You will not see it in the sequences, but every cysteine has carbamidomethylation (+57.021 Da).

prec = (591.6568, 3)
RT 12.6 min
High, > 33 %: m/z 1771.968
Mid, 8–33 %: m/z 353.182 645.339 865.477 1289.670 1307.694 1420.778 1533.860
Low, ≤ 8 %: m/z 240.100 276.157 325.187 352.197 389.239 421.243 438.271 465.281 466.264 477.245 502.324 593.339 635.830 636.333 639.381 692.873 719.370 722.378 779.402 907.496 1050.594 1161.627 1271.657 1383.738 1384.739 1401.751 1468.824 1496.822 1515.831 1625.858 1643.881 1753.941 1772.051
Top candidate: [-17.0265]-QQLIQEGKPEHLLEK [confident]
Modifications: cyclisation to pyroglutamate on the N-terminus
Molecular formula: C79H129N21O25
Calculated mass: 1771.9468 Da
Mass error: +1.0 ppm
Explained intensity: 52%
Bond coverage: 9 of 14
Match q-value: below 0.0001
From protein: Elongation factor Ts (tsf, B2UPX5)
Species: Akkermansia muciniphila
Labelled peaks: y2 (276.157), y3 (389.239), y4 (502.324), y5 (639.381), y7 (865.477), y9 (1050.594), y11 (1307.694), y12 (1420.778), y13 (1533.860), b2 (240.100), b3 (353.182), b4 (466.264), b12 (1384.739), b12^2 (692.873), y10-18 (1161.627), y11-18 (1289.670), y11-18^2 (645.339), a3 (325.187), a4 (438.271), internal PEHL (477.245), internal PEHLLE (719.370)

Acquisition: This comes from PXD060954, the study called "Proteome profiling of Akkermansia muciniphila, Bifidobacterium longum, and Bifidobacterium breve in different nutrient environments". Taxon: Akkermansia muciniphila ATCC BAA-835. The peptides result from digestion with trypsin. The data come from timsTOF Pro.